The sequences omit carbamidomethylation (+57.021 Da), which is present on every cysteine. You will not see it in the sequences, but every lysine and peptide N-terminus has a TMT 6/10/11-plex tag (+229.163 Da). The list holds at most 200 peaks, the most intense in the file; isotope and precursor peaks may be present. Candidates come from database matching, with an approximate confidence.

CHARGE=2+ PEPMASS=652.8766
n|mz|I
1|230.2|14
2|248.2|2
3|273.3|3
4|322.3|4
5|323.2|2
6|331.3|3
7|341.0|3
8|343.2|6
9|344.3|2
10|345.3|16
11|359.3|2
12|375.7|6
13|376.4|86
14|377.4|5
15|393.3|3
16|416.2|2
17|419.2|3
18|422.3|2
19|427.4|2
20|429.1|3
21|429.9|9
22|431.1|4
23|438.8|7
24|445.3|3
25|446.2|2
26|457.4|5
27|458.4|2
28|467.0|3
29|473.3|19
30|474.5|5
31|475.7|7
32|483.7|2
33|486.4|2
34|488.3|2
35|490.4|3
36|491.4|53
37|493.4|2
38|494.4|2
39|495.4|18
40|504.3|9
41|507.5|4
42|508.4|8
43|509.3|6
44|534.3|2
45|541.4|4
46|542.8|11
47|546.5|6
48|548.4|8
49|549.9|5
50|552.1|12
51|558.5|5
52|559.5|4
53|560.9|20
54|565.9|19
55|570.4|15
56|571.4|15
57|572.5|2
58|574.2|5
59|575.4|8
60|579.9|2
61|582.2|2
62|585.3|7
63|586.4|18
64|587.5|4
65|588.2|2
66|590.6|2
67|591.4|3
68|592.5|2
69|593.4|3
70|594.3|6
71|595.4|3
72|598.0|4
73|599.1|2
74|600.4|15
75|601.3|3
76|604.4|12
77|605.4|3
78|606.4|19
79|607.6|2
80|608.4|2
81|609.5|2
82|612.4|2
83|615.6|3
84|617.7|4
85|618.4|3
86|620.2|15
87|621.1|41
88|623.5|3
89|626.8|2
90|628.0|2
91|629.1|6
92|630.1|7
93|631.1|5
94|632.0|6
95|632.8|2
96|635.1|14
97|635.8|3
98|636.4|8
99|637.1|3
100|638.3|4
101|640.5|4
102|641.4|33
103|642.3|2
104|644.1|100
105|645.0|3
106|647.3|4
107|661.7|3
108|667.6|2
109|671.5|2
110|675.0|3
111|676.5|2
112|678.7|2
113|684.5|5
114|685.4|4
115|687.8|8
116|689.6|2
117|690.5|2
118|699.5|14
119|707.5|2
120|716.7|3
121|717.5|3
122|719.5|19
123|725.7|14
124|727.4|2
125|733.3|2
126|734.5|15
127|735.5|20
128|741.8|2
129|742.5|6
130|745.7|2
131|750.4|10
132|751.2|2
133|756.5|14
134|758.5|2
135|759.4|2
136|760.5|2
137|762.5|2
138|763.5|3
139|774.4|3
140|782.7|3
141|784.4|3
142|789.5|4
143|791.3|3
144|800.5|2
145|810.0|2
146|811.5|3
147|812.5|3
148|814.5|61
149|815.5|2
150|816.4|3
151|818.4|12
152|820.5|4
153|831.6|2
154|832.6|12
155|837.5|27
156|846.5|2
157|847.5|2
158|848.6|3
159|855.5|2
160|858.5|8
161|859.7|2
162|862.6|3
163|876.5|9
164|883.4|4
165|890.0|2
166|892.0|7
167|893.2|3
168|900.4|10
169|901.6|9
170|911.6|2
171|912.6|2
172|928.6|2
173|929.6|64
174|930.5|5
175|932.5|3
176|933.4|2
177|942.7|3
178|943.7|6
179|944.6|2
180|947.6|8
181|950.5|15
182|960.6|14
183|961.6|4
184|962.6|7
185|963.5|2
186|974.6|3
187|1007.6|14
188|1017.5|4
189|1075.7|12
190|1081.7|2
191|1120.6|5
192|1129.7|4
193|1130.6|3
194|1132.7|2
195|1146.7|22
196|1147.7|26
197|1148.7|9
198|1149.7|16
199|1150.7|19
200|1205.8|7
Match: DQLLDDK, confident, 99%
Modified residues: only the fixed ones | Share of listed intensity explained: 34% | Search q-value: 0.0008 | Taxon: Homo sapiens | Neutral mass: 1303.739 Da | Stretches of unproven order: none
Peak identities: b1 at 345.3 | y1-NH3 at 359.3 | y1 at 376.4 | y1 isotope at 377.4 | a2 at 445.3 | b2 at 473.3 | b2 isotope at 474.5 | y2 at 491.4 | a3 at 558.5 | b3 at 586.4 | b3 isotope at 587.5 | y3 at 606.4 | parent-H2O++ at 644.1 | b4 at 699.5 | y4 at 719.5 | b5 at 814.5 | b5 isotope at 815.5 | y5 at 832.6 | b6 at 929.6 | b6 isotope at 930.5 | y6-NH3 at 943.7 | y6-NH3 isotope at 944.6 | y6 at 960.6 | y6 isotope at 961.6

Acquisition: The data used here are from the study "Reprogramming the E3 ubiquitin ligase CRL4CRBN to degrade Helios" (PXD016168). Sample source (organism): Homo sapiens. Conditions of this sample: run type: fraction series; strain: Jurkat; material: cells; health: T-cell acute lymphoblastic leukemia cell line; time: 4 hours; tmt channels: vehicle (DMSO) x3, ALV1 1 µM, ALV2 1 µM; fraction: 20. The protease here was trypsin. Mass spectrometer Orbitrap Fusion Lumos, fragmentation CID. Low-resolution MS/MS; allow 0.5 m/z on fragment masses.